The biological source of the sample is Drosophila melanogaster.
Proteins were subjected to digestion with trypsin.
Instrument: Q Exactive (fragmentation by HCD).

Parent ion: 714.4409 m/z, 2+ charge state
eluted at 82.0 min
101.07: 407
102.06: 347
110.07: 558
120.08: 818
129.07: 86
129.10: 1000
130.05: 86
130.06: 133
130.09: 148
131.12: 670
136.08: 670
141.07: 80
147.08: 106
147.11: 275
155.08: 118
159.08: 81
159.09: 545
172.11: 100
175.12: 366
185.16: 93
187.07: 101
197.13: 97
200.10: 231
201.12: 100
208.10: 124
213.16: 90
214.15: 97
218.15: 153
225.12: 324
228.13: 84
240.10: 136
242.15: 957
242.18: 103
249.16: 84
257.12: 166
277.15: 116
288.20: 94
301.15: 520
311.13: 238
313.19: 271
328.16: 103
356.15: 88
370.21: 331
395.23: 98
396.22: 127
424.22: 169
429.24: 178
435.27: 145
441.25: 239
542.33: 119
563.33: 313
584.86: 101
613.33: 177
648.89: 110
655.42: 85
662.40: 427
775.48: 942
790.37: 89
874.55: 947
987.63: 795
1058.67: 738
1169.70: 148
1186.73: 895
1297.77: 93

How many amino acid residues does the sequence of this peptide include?
Residue count: 12.

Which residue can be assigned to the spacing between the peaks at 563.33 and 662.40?
With a residue mass of 99.07, valine (V) matches the gap of 99.07.

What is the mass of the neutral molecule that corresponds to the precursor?
Neutral mass: 1426.867 Da; formula: (m/z − 1.00728) × 2.

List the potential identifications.
LQQALVLVQFLR (0.99)

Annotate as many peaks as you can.
101.07: imm Q
120.08: imm F
172.11: int(QA-CO)
175.12: y(1)
185.16: int(LV-CO)
200.10: int(QA)
213.16: int(LV)
214.15: a(2)
225.12: b(2)-NH3
228.13: int(VQ)
242.15: b(2)
257.12: int(QQ)
288.20: y(2)
313.19: int(QAL)
328.16: int(QQA)
370.21: b(3)
424.22: b(4)-NH3
435.27: y(3)
441.25: b(4)
563.33: y(4)
662.40: y(5)
775.48: y(6)
874.55: y(7)
987.63: y(8)
1058.67: y(9)
1169.70: y(10)-NH3
1186.73: y(10)
1297.77: y(11)-NH3

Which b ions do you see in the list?
b2, b3 and b4.

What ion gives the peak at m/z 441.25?
m/z: 441.25 | Ion: b(4) | Description: the first 4 residues (LQQA), charge 1+